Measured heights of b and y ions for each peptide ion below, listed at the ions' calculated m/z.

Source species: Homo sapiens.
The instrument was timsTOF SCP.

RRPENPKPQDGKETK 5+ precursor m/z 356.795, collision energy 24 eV
270.16 90 b4 2+
313.21 63 b2
327.18 80 b5 2+
375.70 87 b6 2+
377.20 69 y3
439.75 100 b7 2+
488.28 57 b8 2+
505.30 14 y4
539.30 68 b4
562.32 52 y5
609.82 70 b10 2+
638.33 32 b11 2+
653.35 71 b5
677.35 75 y6

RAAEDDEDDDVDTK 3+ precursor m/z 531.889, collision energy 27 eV
363.19 48 y3
394.16 100 b7 2+
428.23 34 b4
543.25 71 b5
566.70 58 b10 2+
577.28 55 y5
658.28 25 b6
692.31 34 y6
787.32 34 b7
807.34 50 y7
936.38 49 y8

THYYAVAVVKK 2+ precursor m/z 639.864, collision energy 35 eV
239.11 42 b2
275.21 100 y2
374.28 45 y3
402.18 50 b3
473.34 39 y4
544.38 43 y5
565.24 36 b4
636.28 28 b5
643.45 20 y6
714.49 42 y7
735.35 41 b6
806.38 35 b7
877.55 47 y8
905.45 31 b8
1004.52 19 b9
1040.61 41 y9

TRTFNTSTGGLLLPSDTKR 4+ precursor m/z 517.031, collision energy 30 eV
258.16 29 b2
352.19 81 y6 2+
359.20 15 b3
361.19 43 b6 2+
404.26 80 y3
408.73 4 y7 2+
465.27 30 y8 2+
483.74 25 b9 2+
506.27 23 b4
512.25 40 b10 2+
519.29 22 y4
606.32 46 y5
620.32 99 b5
703.37 100 y6
721.36 25 b6
808.39 39 b7
816.46 31 y7
904.48 32 y17 2+
929.54 29 y8
1136.57 15 b11

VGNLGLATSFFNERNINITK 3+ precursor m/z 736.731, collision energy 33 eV
271.14 100 b3
361.24 42 y3
384.22 61 b4
441.25 32 b5
475.29 37 y4
554.33 24 b6
741.89 27 y12 2+
792.41 50 y13 2+
827.93 68 y14 2+
912.98 67 y16 2+
969.53 61 y17 2+
1055.06 56 y19 2+
1101.60 35 y9

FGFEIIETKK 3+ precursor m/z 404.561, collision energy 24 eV
352.17 100 b3
376.26 45 y3
481.21 36 b4
505.30 66 y4
594.29 20 b5
618.38 76 y5
731.47 45 y6
860.51 36 y7

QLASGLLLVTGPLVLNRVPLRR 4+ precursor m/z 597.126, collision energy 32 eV
457.24 93 b5
512.33 41 y8 2+
561.86 92 y9 2+
666.93 100 y11 2+
683.41 8 b7
695.44 76 y12 2+
745.97 92 y13 2+
795.50 94 y14 2+
852.04 79 y15 2+

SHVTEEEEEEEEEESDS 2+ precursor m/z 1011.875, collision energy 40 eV
308.11 69 y3
437.15 47 y4
554.26 72 b5
566.19 79 y5
683.30 21 b6
695.24 83 y6
812.34 80 b7
1070.43 100 b9

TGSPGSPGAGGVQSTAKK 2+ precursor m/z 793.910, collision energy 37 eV
447.29 82 y4
487.21 100 b6
534.32 55 y5
875.49 51 y9
1100.61 86 y12
1187.64 62 y13

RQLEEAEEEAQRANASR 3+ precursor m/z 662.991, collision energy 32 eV
437.24 46 y8 2+
501.76 39 y9 2+
518.27 28 y5
527.29 39 b4
656.34 31 b5
657.30 100 b11 2+
666.32 17 y12 2+
730.84 43 y13 2+
735.35 13 b12 2+
856.42 27 b7
863.41 40 b15 2+
906.93 40 b16 2+
985.46 32 b8

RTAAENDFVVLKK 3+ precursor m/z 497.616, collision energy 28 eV
258.16 38 b2
275.21 62 y2
293.72 13 y5 2+
329.19 82 b3
379.68 45 b7 2+
388.29 70 y3
400.23 96 b4
424.77 38 y7 2+
487.36 100 y4
502.74 61 b9 2+
529.27 79 b5
546.31 34 y9 2+
586.43 81 y5
643.32 40 b6
667.87 54 y12 2+
733.50 48 y6
758.34 53 b7
848.52 20 y7
905.41 47 b8
962.57 56 y8
1004.48 27 b9
1103.55 36 b10

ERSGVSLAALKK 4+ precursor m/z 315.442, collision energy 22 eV
373.18 74 b3
388.29 23 y3
430.20 100 b4
459.33 91 y4
530.37 32 y5
643.45 46 y6
729.39 58 b7
730.48 54 y7

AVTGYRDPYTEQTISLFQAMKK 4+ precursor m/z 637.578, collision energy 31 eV
275.21 39 y2
376.71 69 y6 2+
406.25 77 y3
476.77 100 y8 2+
477.29 56 y4
512.25 59 b9 2+
605.34 37 y5
627.29 84 b11 2+
647.86 75 y11 2+
712.38 77 y12 2+
752.41 54 y6
762.91 59 y13 2+
763.37 53 b7
865.50 35 y7
952.53 36 y8
1023.49 27 b9
1065.61 52 y9
1166.66 40 y10

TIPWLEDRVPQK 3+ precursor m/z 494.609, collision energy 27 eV
314.20 70 y5 2+
372.22 35 y3
492.78 31 y8 2+
506.27 11 b8 2+
585.82 25 y9 2+
627.39 28 y5
634.34 100 y10 2+
668.36 33 b11 2+
871.46 33 y7
984.55 21 y8
1170.63 22 y9